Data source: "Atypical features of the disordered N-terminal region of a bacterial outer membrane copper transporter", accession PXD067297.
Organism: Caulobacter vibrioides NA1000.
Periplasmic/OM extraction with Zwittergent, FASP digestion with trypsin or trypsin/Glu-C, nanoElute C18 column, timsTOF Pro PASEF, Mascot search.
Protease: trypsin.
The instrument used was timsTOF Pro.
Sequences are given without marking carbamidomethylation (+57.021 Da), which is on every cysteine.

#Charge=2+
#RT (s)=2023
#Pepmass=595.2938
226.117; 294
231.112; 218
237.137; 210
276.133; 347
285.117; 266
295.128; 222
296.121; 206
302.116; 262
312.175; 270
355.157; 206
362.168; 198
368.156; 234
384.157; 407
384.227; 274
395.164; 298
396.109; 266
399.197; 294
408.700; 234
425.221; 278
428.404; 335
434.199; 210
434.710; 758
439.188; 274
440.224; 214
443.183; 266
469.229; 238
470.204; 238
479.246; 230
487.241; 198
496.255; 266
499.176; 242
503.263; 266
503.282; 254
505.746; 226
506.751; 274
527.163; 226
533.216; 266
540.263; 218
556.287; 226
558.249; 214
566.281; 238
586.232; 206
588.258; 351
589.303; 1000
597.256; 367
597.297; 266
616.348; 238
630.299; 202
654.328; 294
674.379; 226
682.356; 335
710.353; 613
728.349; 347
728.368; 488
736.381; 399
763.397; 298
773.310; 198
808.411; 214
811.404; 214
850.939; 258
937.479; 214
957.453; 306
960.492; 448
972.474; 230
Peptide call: QFPGAQVSAAVD
Confidence: 0.60
Observed mass: 1188.573 Da
Interpreted peaks: 276.13 [b2]; 710.35 [b7-H2O]; 728.37 [b7]